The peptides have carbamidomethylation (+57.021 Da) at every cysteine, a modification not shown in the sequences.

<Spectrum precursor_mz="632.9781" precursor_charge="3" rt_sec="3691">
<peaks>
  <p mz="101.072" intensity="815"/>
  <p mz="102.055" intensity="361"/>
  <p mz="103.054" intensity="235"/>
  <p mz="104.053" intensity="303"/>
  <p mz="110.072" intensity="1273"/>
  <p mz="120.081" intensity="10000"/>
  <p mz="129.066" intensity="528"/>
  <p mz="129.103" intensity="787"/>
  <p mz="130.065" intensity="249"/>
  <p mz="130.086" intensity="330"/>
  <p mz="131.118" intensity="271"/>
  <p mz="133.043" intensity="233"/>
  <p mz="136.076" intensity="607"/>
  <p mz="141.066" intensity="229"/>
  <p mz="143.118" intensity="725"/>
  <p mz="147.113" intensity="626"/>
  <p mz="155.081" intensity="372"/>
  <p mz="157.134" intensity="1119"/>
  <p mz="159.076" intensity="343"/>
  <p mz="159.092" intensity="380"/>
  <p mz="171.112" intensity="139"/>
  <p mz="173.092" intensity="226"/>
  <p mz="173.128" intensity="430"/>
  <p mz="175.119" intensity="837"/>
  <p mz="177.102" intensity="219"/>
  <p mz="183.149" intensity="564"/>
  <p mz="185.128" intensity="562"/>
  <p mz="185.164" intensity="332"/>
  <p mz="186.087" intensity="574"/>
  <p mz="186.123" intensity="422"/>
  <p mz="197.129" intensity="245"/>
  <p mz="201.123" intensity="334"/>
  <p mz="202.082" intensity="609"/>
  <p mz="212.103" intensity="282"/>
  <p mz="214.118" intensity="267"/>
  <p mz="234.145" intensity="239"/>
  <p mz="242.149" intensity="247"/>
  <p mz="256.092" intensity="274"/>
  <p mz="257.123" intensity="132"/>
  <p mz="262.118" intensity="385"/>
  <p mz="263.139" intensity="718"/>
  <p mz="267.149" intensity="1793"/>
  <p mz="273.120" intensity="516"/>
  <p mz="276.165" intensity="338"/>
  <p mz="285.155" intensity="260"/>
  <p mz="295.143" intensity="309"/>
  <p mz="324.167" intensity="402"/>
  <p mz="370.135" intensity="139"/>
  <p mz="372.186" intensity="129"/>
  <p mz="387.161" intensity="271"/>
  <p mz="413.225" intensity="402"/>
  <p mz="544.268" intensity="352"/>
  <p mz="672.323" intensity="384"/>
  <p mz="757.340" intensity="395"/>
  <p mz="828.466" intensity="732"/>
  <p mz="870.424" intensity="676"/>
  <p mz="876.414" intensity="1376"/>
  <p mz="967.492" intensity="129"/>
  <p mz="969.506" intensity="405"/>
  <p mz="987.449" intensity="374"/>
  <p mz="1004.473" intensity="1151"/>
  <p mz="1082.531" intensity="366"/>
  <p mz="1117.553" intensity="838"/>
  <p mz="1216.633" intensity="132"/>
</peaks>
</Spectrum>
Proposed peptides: {"FFNSANVLQGFQMHTR": "99%"}
Mods: none
Monoisotopic mass: 1895.9101 Da
Error: +1.3 ppm
Share of listed intensity explained: 63%
Backbone bonds with an ion: 10 of 15
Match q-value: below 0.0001
Taxon: Mus musculus
Residues the ladder does not order: N3-N6, G10-F11
Labelled peaks: 175.119 = y1 | 276.165 = y2 | 413.225 = y3 | 544.268 = y4 | 672.323 = y5 | 876.414 = y7 | 1004.473 = y8 | 1117.553 = y9 | 1216.633 = y10 | 295.143 = b2 | 987.449 = y8-NH3 | 267.149 = a2 | 141.066 = internal SA-H2O | 159.076 = internal SA | 186.087 = internal AN | 186.123 = internal NV-CO | 202.082 = internal NS | 214.118 = internal NV | 242.149 = internal LQ | 262.118 = internal FN | 273.120 = internal NSA | 285.155 = internal ANV | 372.186 = internal SANV | 387.161 = internal NSAN | 101.072 = Q immonium | 104.053 = M immonium | 110.072 = H immonium | 120.081 = F immonium

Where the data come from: The sample comes from Mus musculus. Digestion was done with trypsin. Data were collected on Q Exactive.